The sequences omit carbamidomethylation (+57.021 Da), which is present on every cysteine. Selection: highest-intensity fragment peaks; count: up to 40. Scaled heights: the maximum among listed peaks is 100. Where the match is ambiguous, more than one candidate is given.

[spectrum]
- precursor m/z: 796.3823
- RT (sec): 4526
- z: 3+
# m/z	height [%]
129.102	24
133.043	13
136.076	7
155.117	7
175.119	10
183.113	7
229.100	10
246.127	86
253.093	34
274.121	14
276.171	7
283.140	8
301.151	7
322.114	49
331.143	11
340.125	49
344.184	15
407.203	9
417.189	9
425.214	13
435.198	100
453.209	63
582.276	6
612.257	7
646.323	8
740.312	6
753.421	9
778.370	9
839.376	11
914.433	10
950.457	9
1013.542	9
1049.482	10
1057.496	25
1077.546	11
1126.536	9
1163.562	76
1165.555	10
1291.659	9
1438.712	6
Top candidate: no peptide assigned

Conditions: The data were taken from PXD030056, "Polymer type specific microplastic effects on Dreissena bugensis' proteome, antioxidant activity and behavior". Derived from Dreissena rostriformis bugensis. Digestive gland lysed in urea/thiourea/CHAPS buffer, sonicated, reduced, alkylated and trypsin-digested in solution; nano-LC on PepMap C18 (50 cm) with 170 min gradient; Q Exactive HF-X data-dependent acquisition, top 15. The sample: material: digestive gland. Digested with trypsin. MS instrument: Q Exactive HF-X.